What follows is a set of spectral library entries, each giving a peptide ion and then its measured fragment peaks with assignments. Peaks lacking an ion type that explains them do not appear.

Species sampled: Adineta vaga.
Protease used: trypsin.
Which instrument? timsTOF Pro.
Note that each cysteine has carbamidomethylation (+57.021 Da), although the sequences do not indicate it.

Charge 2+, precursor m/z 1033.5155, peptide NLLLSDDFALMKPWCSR
341.217 19 b3+
454.310 17 b4+
656.368 5 b6+
705.314 100 y5+
705.838 9 y11++
806.866 7 y13++
833.409 46 y6+
863.409 10 y14++
919.940 14 y15++
964.450 16 y7+
1025.005 11 precursor-NH3++
1077.544 6 y8+
1233.622 8 b11+
1295.637 7 y10+
Confidence: high

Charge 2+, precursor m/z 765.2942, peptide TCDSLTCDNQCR
262.084 8 b2+
335.151 8 y2+
377.113 15 b3+
446.137 27 b4-H2O+
464.150 19 b4+
559.219 26 b5-H2O+
660.264 13 b6-H2O+
678.276 14 b6+
692.280 31 y5+
714.768 13 y11++
756.289 17 precursor-H2O++
756.791 25 precursor-H2O++ M+1
852.310 69 y6+
953.357 100 y7+
1066.446 31 y8+
1153.471 24 y9+
1268.500 24 y10+
Confidence: high

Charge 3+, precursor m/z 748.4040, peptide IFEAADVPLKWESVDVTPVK
233.164 17 a2+
261.158 15 b2+
339.239 29 int(PLK)
343.236 33 y3+
390.206 15 b3+
419.193 10 int(FEAA)
444.282 21 y4+
543.351 14 y5+
644.351 22 y11++
658.381 24 y6+
757.443 10 y7+
798.953 18 y14++
844.485 23 y8+
856.469 20 y15++
891.995 19 y16++
927.505 49 y17++
956.490 9 y9-NH3+
973.515 18 y9+
983.022 12 y18-H2O++
992.027 100 y18++
1065.558 28 y19++
1066.060 49 y19++ M+1
1159.605 12 y10+
Confidence: high

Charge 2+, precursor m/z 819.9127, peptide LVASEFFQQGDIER
284.195 14 b3+
304.163 14 y2+
364.149 7 int(SEF)
417.246 17 y3+
482.263 24 b5-H2O+
500.274 21 b5+
532.274 17 y4+
570.278 19 y9++
589.296 59 y5+
619.349 7 a6+
629.330 12 b6-H2O+
634.801 6 y10++
647.340 15 b6+
669.310 7 y11-H2O++
704.831 11 y12-H2O++
713.837 18 y12++
717.351 71 y6+
763.368 19 y13++
776.390 19 b7-H2O+
794.410 12 b7+
810.909 10 precursor-H2O++
811.397 8 precursor-NH3++
828.382 10 y7-NH3+
845.409 100 y7+
922.475 6 b8+
992.480 62 y8+
1139.555 39 y9+
1268.590 7 y10+
1355.626 11 y11+
1426.672 16 y12+
Confidence: high